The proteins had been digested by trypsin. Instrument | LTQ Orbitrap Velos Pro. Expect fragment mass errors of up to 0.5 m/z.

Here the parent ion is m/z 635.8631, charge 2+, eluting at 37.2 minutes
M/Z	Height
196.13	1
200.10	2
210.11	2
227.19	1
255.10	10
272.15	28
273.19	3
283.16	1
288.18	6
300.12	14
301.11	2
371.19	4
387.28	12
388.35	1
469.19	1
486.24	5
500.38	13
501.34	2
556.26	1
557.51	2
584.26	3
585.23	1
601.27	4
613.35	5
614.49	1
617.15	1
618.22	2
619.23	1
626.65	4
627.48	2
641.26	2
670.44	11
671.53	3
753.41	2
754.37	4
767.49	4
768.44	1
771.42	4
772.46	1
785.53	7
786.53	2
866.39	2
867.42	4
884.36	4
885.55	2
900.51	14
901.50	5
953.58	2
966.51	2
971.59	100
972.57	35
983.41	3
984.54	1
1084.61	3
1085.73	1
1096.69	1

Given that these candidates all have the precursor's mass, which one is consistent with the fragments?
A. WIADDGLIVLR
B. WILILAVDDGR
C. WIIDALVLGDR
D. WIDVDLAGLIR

Option A. b and y ions with a match: 17 for A, 5 for B, 5 for C and 7 for D.

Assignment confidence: secure, 99%
Ion assignments: 272.15 a2, 288.18 y2, 300.12 b2, 371.19 b3, 387.28 y3, 388.35 y3 M+1, 486.24 b4, 500.38 y4, 501.34 y4 M+1, 584.26 b5-NH3, 585.23 b5-NH3 M+1, 601.27 b5, 613.35 y5, 614.49 y5 M+1, 641.26 b6-NH3, 670.44 y6, 671.53 y6 M+1, 754.37 b7-NH3, 767.49 y7-H2O, 771.42 b7, 772.46 b7 M+1, 785.53 y7, 786.53 y7 M+1, 867.42 b8-NH3, 884.36 b8, 885.55 b8 M+1, 900.51 y8, 901.50 y8 M+1, 971.59 y9, 972.57 y9 M+1, 983.41 b9, 984.54 b9 M+1, 1084.61 y10, 1085.73 y10 M+1